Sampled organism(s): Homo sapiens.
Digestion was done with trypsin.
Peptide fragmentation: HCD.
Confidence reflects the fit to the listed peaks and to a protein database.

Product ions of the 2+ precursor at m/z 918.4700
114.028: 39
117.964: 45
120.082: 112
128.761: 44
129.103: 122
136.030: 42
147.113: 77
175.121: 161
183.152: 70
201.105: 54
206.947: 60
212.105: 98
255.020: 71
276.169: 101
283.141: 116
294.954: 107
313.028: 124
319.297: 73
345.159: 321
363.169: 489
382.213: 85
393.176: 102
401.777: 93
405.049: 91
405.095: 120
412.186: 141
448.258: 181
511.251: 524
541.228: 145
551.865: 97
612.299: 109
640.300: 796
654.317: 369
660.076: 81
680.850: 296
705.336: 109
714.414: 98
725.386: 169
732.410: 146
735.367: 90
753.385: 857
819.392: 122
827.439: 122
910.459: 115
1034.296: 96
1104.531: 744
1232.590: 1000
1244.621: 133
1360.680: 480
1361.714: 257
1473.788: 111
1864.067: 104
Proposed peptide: FTNIKQWNVNWETR - almost certain
PTMs: none
Formula: C84H122N24O23
Calculated mass: 1834.9115 Da
Bond coverage: 7 of 13
From protein: Fermitin family homolog 1 (FERMT1, Q9BQL6)
Species: Homo sapiens
Order taken from the database: F1-N3, W7-V9, N10-E12
Identified fragments: 120.082 -> imm. F, 175.121 -> y_1, 276.169 -> y_2, 345.159 -> b_3-18, 363.169 -> b_3, 680.850 -> y_10^2, 705.336 -> y_5, 732.410 -> b_6, 1104.531 -> y_8, 1232.590 -> y_9, 1360.680 -> y_10, 1473.788 -> y_11